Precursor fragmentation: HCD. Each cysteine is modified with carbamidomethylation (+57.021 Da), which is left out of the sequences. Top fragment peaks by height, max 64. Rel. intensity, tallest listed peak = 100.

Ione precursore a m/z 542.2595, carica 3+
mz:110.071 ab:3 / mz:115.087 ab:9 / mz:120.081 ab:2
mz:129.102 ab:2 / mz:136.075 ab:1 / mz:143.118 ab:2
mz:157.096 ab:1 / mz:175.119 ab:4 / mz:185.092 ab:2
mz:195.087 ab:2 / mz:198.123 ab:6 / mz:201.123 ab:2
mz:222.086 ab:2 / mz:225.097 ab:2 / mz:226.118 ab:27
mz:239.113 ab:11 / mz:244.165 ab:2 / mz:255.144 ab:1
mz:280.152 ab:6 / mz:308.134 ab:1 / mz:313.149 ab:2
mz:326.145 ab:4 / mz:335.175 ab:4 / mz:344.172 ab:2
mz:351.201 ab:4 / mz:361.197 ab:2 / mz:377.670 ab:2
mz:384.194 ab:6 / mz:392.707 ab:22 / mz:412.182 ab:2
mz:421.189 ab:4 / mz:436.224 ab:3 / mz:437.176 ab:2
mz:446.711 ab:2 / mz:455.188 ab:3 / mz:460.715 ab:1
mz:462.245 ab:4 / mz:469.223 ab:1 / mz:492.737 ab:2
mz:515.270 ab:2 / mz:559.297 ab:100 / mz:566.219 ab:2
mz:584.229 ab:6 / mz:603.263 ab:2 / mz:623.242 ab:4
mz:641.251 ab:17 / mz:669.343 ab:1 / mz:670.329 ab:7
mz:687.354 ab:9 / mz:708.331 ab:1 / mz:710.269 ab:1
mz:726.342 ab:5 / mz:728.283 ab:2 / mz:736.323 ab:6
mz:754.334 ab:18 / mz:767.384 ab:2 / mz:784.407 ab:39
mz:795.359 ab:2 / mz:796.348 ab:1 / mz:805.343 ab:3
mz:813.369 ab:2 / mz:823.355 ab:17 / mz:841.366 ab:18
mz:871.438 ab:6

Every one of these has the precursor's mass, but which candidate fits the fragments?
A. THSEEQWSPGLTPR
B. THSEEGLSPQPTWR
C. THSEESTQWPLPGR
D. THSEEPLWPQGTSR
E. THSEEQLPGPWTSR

The answer is B. b and y ions matched: 5 for A, 19 for B, 5 for C, 5 for D and 5 for E.

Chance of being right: 99%
Labelled peaks: [(559.297, "y_4"), (784.407, "y_6"), (226.118, "int. PQ"), (392.707, "y_6²⁺"), (754.334, "b_7"), (841.366, "b_8"), (823.355, "b_8-H2O"), (641.251, "b_6"), (239.113, "b_2"), (687.354, "y_5"), (670.329, "y_5-NH3"), (198.123, "int. PQ-CO"), (736.323, "b_7-H2O"), (384.194, "y_6-NH3²⁺"), (871.438, "y_7"), (584.229, "b_5"), (280.152, "y_4²⁺"), (726.342, "a_7"), (335.175, "y_5-H2O²⁺"), (175.119, "y_1"), (623.242, "b_6-H2O"), (462.245, "y_3"), (326.145, "b_3"), (421.189, "b_8²⁺"), (110.071, "immonium H"), (455.188, "b_4"), (436.224, "y_7²⁺"), (185.092, "int. SP"), (344.172, "y_2-NH3"), (813.369, "a_8"), (767.384, "y_6-NH3"), (566.219, "b_5-H2O"), (361.197, "y_2"), (412.182, "b_8-H2O²⁺"), (377.670, "b_7²⁺"), (225.097, "int. HS"), (313.149, "int. SPQ"), (201.123, "int. LS"), (437.176, "b_4-H2O"), (669.343, "y_5-H2O"), (157.096, "int. SP-CO"), (308.134, "b_3-H2O")]